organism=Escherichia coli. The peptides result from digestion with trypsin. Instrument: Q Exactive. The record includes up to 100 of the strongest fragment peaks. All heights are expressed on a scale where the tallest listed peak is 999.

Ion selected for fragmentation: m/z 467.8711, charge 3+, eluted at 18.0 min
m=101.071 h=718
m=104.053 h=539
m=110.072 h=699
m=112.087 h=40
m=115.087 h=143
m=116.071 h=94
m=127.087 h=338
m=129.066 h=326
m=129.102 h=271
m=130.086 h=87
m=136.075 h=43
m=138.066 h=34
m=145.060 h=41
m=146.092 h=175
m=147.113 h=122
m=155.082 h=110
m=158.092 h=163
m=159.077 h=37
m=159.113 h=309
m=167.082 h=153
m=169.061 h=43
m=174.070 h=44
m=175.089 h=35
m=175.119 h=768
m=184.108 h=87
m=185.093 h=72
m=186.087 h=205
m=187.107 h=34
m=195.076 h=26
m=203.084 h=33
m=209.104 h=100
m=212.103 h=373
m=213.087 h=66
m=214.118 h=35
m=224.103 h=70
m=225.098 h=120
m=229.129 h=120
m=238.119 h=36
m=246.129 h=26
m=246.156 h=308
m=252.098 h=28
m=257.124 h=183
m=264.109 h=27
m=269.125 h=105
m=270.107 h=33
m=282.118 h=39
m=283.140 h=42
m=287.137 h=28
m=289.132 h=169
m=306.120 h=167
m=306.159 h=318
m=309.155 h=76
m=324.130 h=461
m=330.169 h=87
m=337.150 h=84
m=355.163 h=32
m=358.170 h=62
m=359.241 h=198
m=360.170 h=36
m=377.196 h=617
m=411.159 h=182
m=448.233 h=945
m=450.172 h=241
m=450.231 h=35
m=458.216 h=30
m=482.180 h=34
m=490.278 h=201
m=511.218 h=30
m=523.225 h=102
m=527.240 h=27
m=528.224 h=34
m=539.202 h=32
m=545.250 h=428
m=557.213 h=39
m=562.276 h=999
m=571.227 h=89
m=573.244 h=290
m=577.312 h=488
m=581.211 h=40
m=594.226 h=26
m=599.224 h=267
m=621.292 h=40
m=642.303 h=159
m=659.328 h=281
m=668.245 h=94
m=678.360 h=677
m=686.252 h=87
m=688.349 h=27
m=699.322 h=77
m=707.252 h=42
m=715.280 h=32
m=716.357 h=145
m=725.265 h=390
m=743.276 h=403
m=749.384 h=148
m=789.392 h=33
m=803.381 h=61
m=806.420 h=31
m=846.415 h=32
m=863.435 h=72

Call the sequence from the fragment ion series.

Precursor m/z = 467.8711, charge = 3+, neutral mass = 1400.591 Da.

The y ladder begins at 19.018 (water plus a proton) and is read from the C-terminus:
y1 175.119: +156.101 = R
y2 306.159: +131.040 = M
y3 377.196: +71.037 = A
y4 448.233: +71.037 = A
y5 562.276: +114.043 = N
y6 659.328: +97.052 = P
y7 716.357: +57.029 = G
y8 803.381: +87.024 = S
From the end of the y ladder to the whole peptide (MH+): 598.22 = a gap (residues unknown)

b fragments, read from the N-terminus, starting with one proton (1.007):
b ion 324.130: +323.123 = a gap that could be H + W
b ion 411.159: +87.029 = S
b ion 599.224: +188.065 = a gap that could be G + M, or S + T
b ion 686.252: +87.028 = S
b ion 743.276: +57.024 = G

Reading, N- to C-terminus: <gap 323.123>S<gap 188.065>SGPNAAMR (unresolved stretches are given as masses).

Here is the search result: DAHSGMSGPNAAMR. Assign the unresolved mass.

323.123 Da is DAH, whose residues add up to 323.123.
188.065 Da is GM, whose residues add up to 188.062.
Peptide mass: 1400.593 Da (calculated).

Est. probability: 99%
Peak identities:
104.053 → Imm-M
110.072 → Imm-H
112.087 → Imm-R-NH3
127.087 → int(GP-CO)
145.060 → int(SG)
155.082 → int(GP)
158.092 → y1-NH3
159.077 → a2
169.061 → b2-H2O
175.089 → int(AM-CO)
175.119 → y1
184.108 → int(PN-CO)
186.087 → int(NA)
203.084 → int(AM)
209.104 → int(AH)
212.103 → int(PN)
225.098 → int(HS)
264.109 → int(HSG-H2O)
269.125 → int(GPN)
282.118 → int(HSG)
283.140 → int(PNA)
289.132 → y2-NH3
306.120 → b3-H2O
306.159 → y2
324.130 → b3
330.169 → y6^2
360.170 → y3-NH3
377.196 → y3
411.159 → b4
448.233 → y4
450.172 → b5-H2O
545.250 → y5-NH3
562.276 → y5
571.227 → a6
581.211 → b6-H2O
599.224 → b6
642.303 → y6-NH3
659.328 → y6
668.245 → b7-H2O
686.252 → b7
699.322 → y7-NH3
715.280 → a8
716.357 → y7
725.265 → b8-H2O
743.276 → b8
803.381 → y8
Probable co-eluting peptide: AGQTSMIAR, charge 2, m/z 467.74; its peaks: b2 129.066, y2 246.156, b3 257.124, b4 358.170, y3 359.241, y4 490.278, y5 577.312, y6 678.360, y7 806.420, y8 863.435